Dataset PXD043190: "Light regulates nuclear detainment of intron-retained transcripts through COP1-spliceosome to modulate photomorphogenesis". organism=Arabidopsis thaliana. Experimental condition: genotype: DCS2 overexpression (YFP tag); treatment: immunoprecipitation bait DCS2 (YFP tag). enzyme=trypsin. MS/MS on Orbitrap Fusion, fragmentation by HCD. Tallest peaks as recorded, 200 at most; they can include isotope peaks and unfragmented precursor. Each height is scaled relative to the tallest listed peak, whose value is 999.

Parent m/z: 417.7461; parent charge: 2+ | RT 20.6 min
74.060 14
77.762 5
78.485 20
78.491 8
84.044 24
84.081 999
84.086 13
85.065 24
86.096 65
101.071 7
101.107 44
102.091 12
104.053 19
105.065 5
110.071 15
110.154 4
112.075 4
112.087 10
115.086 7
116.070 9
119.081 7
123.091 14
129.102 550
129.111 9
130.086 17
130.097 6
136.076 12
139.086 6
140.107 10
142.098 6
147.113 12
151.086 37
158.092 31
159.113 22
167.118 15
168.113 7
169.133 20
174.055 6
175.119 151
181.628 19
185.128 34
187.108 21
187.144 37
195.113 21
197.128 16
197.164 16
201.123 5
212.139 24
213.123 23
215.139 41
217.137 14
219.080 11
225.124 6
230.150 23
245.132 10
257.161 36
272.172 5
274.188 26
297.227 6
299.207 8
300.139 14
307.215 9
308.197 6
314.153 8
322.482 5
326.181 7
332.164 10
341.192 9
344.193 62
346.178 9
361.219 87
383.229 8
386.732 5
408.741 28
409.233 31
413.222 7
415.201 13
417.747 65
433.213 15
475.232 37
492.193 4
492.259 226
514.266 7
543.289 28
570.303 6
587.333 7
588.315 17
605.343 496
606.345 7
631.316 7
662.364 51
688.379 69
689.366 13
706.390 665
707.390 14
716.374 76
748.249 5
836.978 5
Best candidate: KTLMSVR
Assignment confidence: confident, 99%
Next best: -
Modified residues: none
Calculated monoisotopic mass: 833.4793 Da
Mass error: -2.0 ppm
Explained intensity: 73%
Observed mass: 833.478 Da
Order not shown by the fragments: none
Peak annotations: 74.060 immonium T; 84.081 immonium K-NH3; 86.096 immonium L/I; 101.107 a1; 104.053 immonium M; 112.087 immonium R-NH3; 158.092 y1-NH3; 159.113 internal SV-CO; 175.119 y1; 187.108 internal SV; 187.144 internal TL-CO; 197.128 internal TL-H2O; 212.139 b2-H2O; 213.123 b2-NH3; 215.139 internal TL; 217.137 internal LM-CO; 219.080 internal MS; 230.150 b2; 245.132 internal LM; 257.161 y2-NH3; 274.188 y2; 314.153 internal LMS-H2O; 332.164 internal LMS; 344.193 y3-NH3; 346.178 internal TLM; 361.219 y3; 408.741 parent-H2O(2+); 409.233 parent-NH3(2+); 417.747 parent(2+); 433.213 internal TLMS; 475.232 y4-NH3; 492.259 y4; 587.333 y5-H2O; 588.315 y5-NH3; 605.343 y5; 606.345 y5 isotope; 688.379 y6-H2O; 689.366 y6-NH3; 706.390 y6; 707.390 y6 isotope